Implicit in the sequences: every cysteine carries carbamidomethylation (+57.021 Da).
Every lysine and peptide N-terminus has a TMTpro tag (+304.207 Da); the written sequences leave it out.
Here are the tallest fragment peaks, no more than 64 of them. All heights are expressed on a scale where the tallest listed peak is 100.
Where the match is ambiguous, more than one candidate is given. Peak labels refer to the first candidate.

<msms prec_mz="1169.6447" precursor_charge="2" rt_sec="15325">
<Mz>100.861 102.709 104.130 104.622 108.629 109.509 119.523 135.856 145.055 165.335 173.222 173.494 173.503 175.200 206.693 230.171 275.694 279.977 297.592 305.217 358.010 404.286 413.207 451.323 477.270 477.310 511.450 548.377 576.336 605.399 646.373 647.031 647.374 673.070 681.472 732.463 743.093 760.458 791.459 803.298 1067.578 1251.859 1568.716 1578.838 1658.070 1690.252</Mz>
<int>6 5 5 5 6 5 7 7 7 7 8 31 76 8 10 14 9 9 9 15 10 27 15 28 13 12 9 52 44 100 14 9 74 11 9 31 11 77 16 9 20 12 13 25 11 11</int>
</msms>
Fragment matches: 451.323 y1+ +K, 605.399 y3+ +PG, 791.459 y5+ +GE, 1067.578 y7+ +FE, 1578.838 y12+, 404.286 b1+ +V, 576.336 b3+ +GD, 647.374 b4+ +A, 760.458 b5+ +I, 732.463 a5+, 413.207 int(PSVE), 305.217 cleaved tag
Candidate: VGDAIPSVEVFEGEPGK
Posterior probability: 0.98
Next best: -
Cleavages seen: 8 of 16; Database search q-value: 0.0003; Source protein: Peroxiredoxin-5, mitochondrial (Prdx5, P99029); Measured neutral mass: 2337.275 Da; Stretches of unproven order: G2-D3, P6-V10, F11-E12, G13-E14, P15-G16

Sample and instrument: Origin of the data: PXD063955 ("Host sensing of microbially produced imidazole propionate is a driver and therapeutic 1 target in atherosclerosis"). The material is from Mus musculus. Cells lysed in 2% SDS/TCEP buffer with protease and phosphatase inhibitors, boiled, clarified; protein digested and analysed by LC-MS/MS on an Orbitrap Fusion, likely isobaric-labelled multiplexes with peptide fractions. Digestion was done with trypsin. Fragmentation: HCD; instrument: Orbitrap Fusion.